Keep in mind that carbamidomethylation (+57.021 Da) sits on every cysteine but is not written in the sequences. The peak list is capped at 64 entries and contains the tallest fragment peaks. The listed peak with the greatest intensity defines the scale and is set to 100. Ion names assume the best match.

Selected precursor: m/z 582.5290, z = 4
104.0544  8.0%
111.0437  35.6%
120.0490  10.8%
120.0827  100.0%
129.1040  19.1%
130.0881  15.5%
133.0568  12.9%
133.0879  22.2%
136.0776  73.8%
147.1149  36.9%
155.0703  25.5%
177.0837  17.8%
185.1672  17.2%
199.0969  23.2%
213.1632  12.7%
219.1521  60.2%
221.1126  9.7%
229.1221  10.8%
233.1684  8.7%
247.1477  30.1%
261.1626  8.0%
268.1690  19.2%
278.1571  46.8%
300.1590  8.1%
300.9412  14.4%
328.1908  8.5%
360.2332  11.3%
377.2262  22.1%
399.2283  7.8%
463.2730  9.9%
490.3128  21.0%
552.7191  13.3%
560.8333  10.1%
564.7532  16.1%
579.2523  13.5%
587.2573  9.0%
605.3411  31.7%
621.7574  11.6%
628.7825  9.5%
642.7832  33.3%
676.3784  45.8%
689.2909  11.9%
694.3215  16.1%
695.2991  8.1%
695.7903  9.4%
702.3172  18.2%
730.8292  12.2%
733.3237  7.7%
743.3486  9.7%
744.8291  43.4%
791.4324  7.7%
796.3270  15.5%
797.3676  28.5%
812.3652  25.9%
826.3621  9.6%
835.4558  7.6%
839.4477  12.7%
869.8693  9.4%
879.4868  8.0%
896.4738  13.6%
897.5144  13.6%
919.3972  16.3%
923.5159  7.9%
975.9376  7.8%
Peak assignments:
y1 +K: 147.1149
y2 +M: 278.1571
y3 +V: 377.2262
y4 +L: 490.3128
y5 +D: 605.3411
y6 +A: 676.3784
y7 +Y: 839.4477
y8 +G: 896.4738
b2 +VF: 247.1477
b3 +L: 360.2332
y1-H2O: 129.1040
y1-NH3: 130.0881
a2: 219.1521
internal LV-CO: 185.1672
internal LV: 213.1632
internal DL: 229.1221
internal FL-CO: 233.1684
internal FL: 261.1626
internal ADL: 300.1590
internal DLV: 328.1908
internal ADLV: 399.2283
immonium M: 104.0544
immonium F: 120.0827
immonium Y: 136.0776
Candidates: {"VFLVCDPGMVQFGYADLVMK with a calcium ion in place of two protons (+37.947 Da) (unlocalised)": 0.40}
Precursor neutral mass: 2326.087 Da

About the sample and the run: Experimental condition: material: bacterial cells; medium: meat simulation medium; time: exponential growth phase. Cleaved with trypsin. Instrument = Q Exactive HF-X; fragmentation = HCD.